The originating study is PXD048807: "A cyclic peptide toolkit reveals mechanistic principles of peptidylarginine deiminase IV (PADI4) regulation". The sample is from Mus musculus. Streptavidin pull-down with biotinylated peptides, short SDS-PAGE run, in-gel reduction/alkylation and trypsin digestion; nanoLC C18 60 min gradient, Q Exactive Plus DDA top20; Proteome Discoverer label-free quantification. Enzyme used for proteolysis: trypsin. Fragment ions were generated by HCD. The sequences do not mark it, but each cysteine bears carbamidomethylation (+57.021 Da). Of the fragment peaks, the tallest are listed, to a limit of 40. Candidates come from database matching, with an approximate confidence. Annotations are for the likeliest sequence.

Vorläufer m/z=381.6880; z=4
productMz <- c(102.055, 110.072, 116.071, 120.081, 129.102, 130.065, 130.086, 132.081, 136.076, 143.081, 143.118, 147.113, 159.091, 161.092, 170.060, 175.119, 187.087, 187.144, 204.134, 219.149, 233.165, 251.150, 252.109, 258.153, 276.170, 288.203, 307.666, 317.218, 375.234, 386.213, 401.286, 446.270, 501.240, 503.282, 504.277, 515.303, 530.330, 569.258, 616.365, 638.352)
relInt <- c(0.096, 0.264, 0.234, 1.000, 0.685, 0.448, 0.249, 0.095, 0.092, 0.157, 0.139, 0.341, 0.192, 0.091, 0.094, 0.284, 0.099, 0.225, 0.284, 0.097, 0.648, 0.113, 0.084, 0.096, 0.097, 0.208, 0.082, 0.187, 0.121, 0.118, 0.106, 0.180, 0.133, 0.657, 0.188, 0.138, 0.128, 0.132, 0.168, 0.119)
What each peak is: 102.055 = imm. E, 110.072 = imm. H, 120.081 = imm. F, 129.102 = y1-H2O+, 130.086 = y1-NH3+, 147.113 = y1+, 159.091 = imm. W, 161.092 = a2+, 638.352 = y5+
What it could be:
* STLHNWM[+15.9949]SEFKK 0.60
Measured neutral mass: 1522.723 Da